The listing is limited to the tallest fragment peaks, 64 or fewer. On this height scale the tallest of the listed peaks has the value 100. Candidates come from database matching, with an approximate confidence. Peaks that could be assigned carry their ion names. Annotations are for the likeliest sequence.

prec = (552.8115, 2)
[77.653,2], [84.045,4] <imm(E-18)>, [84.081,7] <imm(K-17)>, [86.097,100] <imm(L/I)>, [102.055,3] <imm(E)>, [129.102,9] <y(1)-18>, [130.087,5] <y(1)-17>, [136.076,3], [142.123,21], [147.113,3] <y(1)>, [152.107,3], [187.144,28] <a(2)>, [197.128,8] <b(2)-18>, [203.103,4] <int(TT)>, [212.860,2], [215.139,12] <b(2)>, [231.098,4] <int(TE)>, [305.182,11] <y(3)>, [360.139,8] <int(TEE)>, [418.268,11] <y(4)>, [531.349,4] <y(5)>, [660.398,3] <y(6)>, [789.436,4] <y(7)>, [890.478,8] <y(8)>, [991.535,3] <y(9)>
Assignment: ITTEEILGTK (almost certain, 99%)
Mods: none | Elemental formula: C48H85N11O18 | Calculated mass: 1103.6074 Da | Explained intensity: 88% | Cleavages seen: 8 of 9 | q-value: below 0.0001 | Stretches of unproven order: G8-T9

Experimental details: Biological source: Microbacterium sp. LEw-1055. Sample conditions: strain: Viu22. Proteolysis was carried out with trypsin. Data were collected on Q Exactive HF.